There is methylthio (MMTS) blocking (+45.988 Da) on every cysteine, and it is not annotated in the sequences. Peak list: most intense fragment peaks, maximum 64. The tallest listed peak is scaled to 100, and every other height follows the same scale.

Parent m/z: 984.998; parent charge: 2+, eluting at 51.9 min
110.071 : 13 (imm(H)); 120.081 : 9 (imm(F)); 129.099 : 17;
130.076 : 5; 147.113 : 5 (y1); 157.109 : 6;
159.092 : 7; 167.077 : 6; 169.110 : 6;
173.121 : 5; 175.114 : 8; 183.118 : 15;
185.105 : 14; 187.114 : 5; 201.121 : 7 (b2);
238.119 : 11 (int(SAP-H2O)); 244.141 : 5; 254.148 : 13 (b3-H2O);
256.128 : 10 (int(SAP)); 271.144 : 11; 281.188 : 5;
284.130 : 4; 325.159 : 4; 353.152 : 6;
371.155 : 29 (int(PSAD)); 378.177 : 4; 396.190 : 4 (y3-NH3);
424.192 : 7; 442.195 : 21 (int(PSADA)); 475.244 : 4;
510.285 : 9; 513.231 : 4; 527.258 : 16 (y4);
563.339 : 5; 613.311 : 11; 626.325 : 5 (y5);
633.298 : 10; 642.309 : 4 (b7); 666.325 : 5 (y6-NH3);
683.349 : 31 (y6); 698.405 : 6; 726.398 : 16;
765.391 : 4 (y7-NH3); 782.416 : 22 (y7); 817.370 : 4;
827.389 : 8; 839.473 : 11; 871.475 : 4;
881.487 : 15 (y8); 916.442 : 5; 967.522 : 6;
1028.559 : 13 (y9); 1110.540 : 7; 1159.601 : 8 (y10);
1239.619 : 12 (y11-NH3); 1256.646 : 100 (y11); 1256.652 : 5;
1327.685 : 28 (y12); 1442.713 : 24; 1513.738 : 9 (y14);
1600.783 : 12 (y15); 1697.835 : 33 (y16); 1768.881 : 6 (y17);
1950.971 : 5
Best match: ISAPSADAPMFVVGVNHEK
Confidence: 0.99
Modifications: none | Elemental formula: C87H137N23O27S | Intensity explained: 61% | Backbone bonds with an ion: 14 of 18 | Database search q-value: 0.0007

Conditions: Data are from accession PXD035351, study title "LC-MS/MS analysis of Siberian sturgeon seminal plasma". This sample is of Acipenser baerii origin. Conditions of this sample: material: seminal plasma; treatment: LH-RH injection. Enzyme used for proteolysis: trypsin. Instrument of acquisition: Orbitrap Exploris 480.